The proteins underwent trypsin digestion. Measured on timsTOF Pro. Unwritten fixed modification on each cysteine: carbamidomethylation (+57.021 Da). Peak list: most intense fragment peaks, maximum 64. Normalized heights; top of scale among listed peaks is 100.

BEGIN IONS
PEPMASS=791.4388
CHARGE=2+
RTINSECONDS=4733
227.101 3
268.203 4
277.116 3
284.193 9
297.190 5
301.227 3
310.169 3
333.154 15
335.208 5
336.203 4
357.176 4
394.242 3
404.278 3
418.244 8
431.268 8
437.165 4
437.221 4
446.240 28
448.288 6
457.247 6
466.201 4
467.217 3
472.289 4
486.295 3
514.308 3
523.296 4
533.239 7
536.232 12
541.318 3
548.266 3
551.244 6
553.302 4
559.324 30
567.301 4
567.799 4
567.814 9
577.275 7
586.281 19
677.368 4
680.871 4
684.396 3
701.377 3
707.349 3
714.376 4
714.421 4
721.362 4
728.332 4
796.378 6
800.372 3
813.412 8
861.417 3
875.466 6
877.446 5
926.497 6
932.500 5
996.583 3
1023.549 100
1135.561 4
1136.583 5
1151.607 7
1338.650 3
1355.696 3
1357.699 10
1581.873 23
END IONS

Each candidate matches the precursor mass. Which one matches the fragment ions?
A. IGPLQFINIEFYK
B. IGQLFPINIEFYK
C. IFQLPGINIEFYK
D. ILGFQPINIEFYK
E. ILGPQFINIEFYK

D. Matched b and y ions: 5 for A, 7 for B, 5 for C, 11 for D and 7 for E.

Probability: 0.99
Matched peaks: 277.116: EF internal | 284.193: b3 | 333.154: GFQ internal | 357.176: NIE internal | 431.268: b4 | 446.240: LGFQ internal | 457.247: y3 | 541.318: b5-H2O | 559.324: b5 | 567.301: y9-H2O++ | 567.799: y9-NH3++ | 586.281: y4 | 714.376: PINIEF internal | 796.378: y6-NH3 | 813.412: y6 | 926.497: y7 | 996.583: b9 | 1023.549: y8 | 1151.607: y9 | 1338.650: y11-NH3 | 1355.696: y11 | 1581.873: precursor